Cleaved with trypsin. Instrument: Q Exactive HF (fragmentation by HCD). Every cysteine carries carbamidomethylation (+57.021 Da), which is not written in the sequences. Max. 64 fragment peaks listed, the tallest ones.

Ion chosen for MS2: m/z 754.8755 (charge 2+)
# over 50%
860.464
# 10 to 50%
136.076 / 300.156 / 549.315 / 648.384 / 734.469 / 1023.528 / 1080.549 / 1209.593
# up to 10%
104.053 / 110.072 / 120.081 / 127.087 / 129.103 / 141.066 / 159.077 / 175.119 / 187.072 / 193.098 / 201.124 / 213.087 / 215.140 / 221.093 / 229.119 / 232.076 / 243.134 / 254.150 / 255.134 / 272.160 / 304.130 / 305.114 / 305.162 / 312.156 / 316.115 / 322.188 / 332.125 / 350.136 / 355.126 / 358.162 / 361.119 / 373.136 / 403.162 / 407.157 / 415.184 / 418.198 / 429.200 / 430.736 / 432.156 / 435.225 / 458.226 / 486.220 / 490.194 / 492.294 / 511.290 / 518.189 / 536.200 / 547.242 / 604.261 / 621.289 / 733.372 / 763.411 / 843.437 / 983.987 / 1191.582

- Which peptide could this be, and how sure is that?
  {"ADIEGYPDVGGLFR": "99%"}

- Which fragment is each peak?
  120.08 → F immonium
136.08 → Y immonium
159.08 → a2
175.12 → y1
187.07 → b2
193.10 → GY-CO internal
201.12 → DI-CO internal
213.09 → PD internal
215.14 → IE-CO internal
221.09 → GY internal
229.12 → DI internal
243.13 → IE internal
272.16 → a3
300.16 → b3
305.16 → y2-NH3
312.16 → PDV internal
322.19 → y2
332.13 → EGY-H2O internal
350.14 → EGY internal
358.16 → DIE internal
415.18 → DIEG internal
429.20 → b4
430.74 → y8^2+
458.23 → a5
486.22 → b5
492.29 → y4
549.32 → y5
648.38 → y6
763.41 → y7
843.44 → y8-NH3
860.46 → y8
1023.53 → y9
1080.55 → y10
1191.58 → y11-H2O
1209.59 → y11

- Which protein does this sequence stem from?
  Rubrerythrin (rbr, A0A0S4KSY1), residues 35 to 48.

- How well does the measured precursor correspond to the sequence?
  A theoretical m/z of 754.8726 puts the error at +3.8 ppm.

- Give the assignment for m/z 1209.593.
  m/z 1209.593 represents y11, namely the last 11 residues (EGYPDVGGLFR), charge 1+.